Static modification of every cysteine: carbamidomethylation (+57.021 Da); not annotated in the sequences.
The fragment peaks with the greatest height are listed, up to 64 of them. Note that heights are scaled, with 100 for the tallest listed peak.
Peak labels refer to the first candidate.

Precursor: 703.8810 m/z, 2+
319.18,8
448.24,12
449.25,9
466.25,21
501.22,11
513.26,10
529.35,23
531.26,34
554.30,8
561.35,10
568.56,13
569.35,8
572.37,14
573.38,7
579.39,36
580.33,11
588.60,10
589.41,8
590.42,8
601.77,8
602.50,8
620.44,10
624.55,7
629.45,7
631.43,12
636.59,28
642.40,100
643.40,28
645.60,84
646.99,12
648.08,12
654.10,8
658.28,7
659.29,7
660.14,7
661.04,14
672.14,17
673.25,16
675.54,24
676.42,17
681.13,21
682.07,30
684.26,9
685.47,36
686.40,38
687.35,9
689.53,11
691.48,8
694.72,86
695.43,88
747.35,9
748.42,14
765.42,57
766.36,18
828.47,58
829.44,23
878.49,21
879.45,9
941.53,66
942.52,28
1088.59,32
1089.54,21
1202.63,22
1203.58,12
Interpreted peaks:
319.18 → y3+
466.25 → y4+
579.39 → y5+
765.42 → y7+
878.49 → y8+
529.35 → b5+
642.40 → b6+
828.47 → b8+
941.53 → b9+
1088.59 → b10+
1202.63 → b11+
601.77 → b11++
645.60 → b12++
448.24 → y4-H2O+
561.35 → y5-H2O+
747.35 → y7-H2O+
748.42 → y7-NH3+
624.55 → b6-H2O+
694.72 → precursor-H2O++
580.33 → y5+ isotope
643.40 → b6+ isotope
766.36 → y7+ isotope
829.44 → b8+ isotope
879.45 → y8+ isotope
942.52 → b9+ isotope
1089.54 → b10+ isotope
1203.58 → b11+ isotope
Sequence: KADTLIGEIFNSV
Confidence in the match: near certain
Mods: none
Molecular formula: C63H103N15O21
Mass error: +1.5 ppm
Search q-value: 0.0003
Specificity: one end was not made by the enzyme
Order not shown by the fragments: K1-L5, G7-E8

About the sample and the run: Data were collected with CID fragmentation on Orbitrap Fusion ETD. Fragments were measured at unit resolution, so match them within 0.5 m/z. The peptides are synthetic standards.